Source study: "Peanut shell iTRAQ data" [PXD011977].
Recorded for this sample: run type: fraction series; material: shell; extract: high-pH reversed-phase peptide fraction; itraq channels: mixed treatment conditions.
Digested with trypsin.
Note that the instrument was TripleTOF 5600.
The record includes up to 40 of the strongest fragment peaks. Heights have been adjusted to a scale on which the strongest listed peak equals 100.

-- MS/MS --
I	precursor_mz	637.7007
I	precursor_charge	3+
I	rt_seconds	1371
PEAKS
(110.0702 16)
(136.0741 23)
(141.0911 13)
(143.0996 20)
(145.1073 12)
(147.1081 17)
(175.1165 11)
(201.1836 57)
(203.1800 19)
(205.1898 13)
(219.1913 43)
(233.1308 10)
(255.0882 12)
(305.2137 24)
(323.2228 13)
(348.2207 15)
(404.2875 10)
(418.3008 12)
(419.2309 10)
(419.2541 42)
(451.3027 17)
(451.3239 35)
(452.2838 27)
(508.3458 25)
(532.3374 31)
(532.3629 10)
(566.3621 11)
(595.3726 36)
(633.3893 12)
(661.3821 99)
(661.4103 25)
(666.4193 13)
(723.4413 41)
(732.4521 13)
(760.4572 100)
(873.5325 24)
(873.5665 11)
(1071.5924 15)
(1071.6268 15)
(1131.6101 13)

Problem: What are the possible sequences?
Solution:
- (+304.21)-NLEVIESVGASGK(+304.21)	very strong

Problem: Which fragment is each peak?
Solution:
| m/z | ion |
|---|---|
| 305.2137 | tag ion |
| 419.2541 | b1 |
| 451.3239 | y1 |
| 508.3458 | y2 |
| 532.3374 | b2 |
| 595.3726 | y3 |
| 633.3893 | a3 |
| 661.3821 | b3 |
| 666.4193 | y4 |
| 723.4413 | y5 |
| 760.4572 | b4 |
| 873.5325 | b5 |
| 1071.5924 | b7-H2O |